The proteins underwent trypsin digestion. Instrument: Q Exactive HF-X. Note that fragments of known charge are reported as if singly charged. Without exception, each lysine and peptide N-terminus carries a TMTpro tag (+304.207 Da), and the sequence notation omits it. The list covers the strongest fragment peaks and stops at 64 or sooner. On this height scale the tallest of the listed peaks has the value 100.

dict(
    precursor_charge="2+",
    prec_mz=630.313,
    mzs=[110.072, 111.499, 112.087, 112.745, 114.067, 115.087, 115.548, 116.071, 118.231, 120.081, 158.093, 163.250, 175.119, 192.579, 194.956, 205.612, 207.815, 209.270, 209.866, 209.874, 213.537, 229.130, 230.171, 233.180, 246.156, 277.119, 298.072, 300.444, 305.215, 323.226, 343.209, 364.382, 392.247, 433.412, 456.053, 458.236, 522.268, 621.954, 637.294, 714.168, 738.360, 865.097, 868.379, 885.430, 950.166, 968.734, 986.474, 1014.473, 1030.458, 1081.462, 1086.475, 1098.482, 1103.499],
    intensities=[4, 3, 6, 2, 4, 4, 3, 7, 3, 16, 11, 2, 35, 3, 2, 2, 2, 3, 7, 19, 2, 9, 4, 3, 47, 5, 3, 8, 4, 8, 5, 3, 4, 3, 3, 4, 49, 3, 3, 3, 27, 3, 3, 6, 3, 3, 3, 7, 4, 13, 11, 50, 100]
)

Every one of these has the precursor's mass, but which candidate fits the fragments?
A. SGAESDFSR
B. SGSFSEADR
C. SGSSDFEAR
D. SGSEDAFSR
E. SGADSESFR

C, namely SGSSDFEAR. Count of matched b and y ions: 3 for A, 3 for B, 9 for C, 3 for D and 3 for E.

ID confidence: confident
Matched peaks: y(4) at 522.27, y(2) at 246.16, y(1) at 175.12, b(5) at 738.36, F immonium at 120.08, y(1)-NH3 at 158.09, y(2)-NH3 at 229.13, b(7) at 1014.47, R-NH3 immonium at 112.09, b(6) at 885.43, int. FE at 277.12, tag ion at 305.22, b(1) at 392.25, a(7) at 986.47, y(8) at 868.38, y(5) at 637.29